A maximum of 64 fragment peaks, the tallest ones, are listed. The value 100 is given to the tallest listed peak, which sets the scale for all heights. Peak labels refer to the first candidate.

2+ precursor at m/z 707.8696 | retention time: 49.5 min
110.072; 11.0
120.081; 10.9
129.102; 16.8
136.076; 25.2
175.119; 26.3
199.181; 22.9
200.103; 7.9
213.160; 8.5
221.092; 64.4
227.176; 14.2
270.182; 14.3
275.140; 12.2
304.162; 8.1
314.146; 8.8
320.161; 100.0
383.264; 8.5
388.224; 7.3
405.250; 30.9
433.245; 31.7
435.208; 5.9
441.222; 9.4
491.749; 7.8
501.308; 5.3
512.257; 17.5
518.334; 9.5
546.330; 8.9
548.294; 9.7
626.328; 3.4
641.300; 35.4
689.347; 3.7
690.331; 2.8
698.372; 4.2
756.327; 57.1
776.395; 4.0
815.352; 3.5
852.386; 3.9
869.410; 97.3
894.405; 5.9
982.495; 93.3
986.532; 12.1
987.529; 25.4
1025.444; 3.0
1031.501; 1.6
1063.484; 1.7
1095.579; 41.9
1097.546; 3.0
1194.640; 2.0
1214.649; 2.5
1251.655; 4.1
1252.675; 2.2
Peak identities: 175.119 = y(1); 304.162 = y(2); 441.222 = y(3); 512.257 = y(4); 641.300 = y(5); 756.327 = y(6); 869.410 = y(7); 435.208 = y(7)^2; 982.495 = y(8); 491.749 = y(8)^2; 1095.579 = y(9); 548.294 = y(9)^2; 1194.640 = y(10); 1251.655 = y(11); 221.092 = b(2); 320.161 = b(3); 433.245 = b(4); 546.330 = b(5); 852.386 = y(7)-17; 405.250 = a(4); 518.334 = a(5); 199.181 = internal II-28; 213.160 = internal VI; 227.176 = internal II; 270.182 = internal GVI; 383.264 = internal GVII; 110.072 = imm(H); 136.076 = imm(Y)
Candidate peptides:
  YGVIILDEAHER, near certain, 99%
Modifications: none
Share of listed intensity explained: 84%
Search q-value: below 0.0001
From protein: ATP-dependent RNA helicase DHX15 (Dhx15, O35286)
Location: 254-265
Protein's organism: Mus musculus
Observed mass: 1413.725 Da
Order taken from the database: none

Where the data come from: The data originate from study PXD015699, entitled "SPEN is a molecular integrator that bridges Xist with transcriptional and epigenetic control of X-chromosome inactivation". The sample was sourced from Mus musculus. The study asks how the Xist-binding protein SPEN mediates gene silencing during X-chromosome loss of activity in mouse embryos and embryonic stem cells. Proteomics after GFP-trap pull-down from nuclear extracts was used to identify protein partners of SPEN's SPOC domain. Protease: trypsin. The instrument was Q Exactive HF-X, and the fragmentation method was HCD.